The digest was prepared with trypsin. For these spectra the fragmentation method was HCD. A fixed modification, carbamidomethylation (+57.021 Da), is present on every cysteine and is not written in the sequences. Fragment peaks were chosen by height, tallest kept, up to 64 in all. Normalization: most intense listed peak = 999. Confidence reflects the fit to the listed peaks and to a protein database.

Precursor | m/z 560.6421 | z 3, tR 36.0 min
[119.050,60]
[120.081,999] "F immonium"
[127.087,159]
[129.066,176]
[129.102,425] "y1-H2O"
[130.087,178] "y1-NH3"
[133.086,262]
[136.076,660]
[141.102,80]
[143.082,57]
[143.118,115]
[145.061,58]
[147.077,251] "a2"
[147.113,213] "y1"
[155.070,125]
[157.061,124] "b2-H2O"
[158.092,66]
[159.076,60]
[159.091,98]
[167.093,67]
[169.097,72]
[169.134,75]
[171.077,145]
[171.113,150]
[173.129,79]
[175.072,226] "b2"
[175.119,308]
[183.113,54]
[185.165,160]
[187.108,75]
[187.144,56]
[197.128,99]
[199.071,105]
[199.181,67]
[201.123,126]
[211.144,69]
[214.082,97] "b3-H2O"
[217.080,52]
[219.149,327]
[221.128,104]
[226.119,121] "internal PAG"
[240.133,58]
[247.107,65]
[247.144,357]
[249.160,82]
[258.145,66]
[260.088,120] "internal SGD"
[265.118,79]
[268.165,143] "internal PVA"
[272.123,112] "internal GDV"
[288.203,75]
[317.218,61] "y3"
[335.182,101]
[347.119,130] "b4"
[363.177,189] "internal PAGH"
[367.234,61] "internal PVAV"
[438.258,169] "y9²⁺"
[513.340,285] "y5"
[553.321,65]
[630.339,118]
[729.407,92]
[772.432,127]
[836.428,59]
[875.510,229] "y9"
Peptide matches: {"SSGDVFVIPAGHPVAVK": 0.90}
Mods: none | Monoisotopic mass: 1678.9043 Da | Explained intensity: 43% | Bonds covered: 6 of 16 | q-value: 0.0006 | Precursor neutral mass: 1678.904 Da | Termini: one end was not made by the enzyme